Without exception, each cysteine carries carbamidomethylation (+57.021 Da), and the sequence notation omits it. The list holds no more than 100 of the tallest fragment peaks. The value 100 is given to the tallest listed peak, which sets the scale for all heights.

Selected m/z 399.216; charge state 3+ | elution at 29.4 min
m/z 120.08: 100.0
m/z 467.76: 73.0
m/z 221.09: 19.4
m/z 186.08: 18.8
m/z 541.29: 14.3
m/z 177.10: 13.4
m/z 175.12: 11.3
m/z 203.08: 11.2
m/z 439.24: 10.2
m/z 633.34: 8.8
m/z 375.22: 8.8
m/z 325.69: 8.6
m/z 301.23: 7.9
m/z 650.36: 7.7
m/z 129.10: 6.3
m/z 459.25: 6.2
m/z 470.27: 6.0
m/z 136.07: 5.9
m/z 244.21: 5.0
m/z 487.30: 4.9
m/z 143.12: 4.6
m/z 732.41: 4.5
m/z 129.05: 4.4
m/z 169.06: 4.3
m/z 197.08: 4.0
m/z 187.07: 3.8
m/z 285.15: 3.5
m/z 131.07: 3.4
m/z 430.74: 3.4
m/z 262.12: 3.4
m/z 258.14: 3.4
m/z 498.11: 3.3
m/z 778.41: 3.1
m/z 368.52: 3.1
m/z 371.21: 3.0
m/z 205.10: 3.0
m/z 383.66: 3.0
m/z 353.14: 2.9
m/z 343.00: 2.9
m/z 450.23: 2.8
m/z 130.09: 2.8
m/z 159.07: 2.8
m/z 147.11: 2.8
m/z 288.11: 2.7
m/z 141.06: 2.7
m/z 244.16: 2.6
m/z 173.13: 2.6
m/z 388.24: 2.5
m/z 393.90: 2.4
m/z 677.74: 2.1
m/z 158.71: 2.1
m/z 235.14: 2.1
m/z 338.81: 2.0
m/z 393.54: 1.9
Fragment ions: y1 +R at 175.12 | y3 +GR at 388.24 | y4 +V at 487.30 | y4++ at 244.16 | y5 +Y at 650.36 | y5++ at 325.69 | y6++ +V at 375.22 | y7++ +Q at 439.24 | y8++ +G at 467.76 | y9++ +F at 541.29 | b3 +GGF at 262.12 | y3-NH3 at 371.21 | y4-NH3 at 470.27 | y5-NH3 at 633.34 | y6-NH3 at 732.41 | y7-NH3++ at 430.74 | y8-NH3++ at 459.25 | parent-NH3+++ at 393.54 | internal GF-CO at 177.10 | internal GQ at 186.08 | internal GF at 205.10 | internal GQV at 285.15 | F immonium at 120.08 | Y immonium at 136.07
Suggested sequence: GGFGQVYVGRR
Confidence: 0.99
Lower-ranked matches: none
Molecular formula: C53H82N18O14 | Cleavages seen: 8 of 10 | Stretches of unproven order: G9-R10

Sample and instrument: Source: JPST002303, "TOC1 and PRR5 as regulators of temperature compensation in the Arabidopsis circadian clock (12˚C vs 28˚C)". The origin of the sample is Arabidopsis thaliana. Proteins were cut into peptides with trypsin. Measured on Orbitrap Exploris 480 (HCD).